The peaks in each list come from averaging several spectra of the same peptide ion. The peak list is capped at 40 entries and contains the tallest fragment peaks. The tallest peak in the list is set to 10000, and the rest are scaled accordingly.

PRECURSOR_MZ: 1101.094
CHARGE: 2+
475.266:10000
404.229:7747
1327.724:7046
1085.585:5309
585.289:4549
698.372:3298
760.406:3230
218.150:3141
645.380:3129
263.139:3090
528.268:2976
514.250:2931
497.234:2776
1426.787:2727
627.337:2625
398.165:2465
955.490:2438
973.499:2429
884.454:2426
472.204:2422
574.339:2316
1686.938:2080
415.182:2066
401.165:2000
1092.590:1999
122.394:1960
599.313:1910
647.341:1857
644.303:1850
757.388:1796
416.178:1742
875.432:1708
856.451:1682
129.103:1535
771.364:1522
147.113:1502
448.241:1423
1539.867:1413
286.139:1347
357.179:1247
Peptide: EGTQVFLVGGKPEVLAQTEAK
Probability: 0.99
Lower-ranked matches: none
Formula: C98H161N25O32
Calculated mass: 2200.1739 Da
Backbone bonds with an ion: 10 of 20
Order taken from the database: E1-Q4, G9-K11, P12-L15, A16-Q17, T18-E19
Matched peaks:
y1-18: 129.10
y1: 147.11
y2: 218.15
b4-18: 398.17
b4: 416.18
y4: 448.24
b5-18: 497.23
y12-17(2+): 627.34
b6-18: 644.30
y6: 647.34
b7-18: 757.39
b8-18: 856.45
y10: 1085.59
parent-17(2+): 1092.59
y13: 1327.72
y14: 1426.79
y15: 1539.87
y16: 1686.94

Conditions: Taxonomy: Escherichia coli. Ion dissociation was performed by HCD.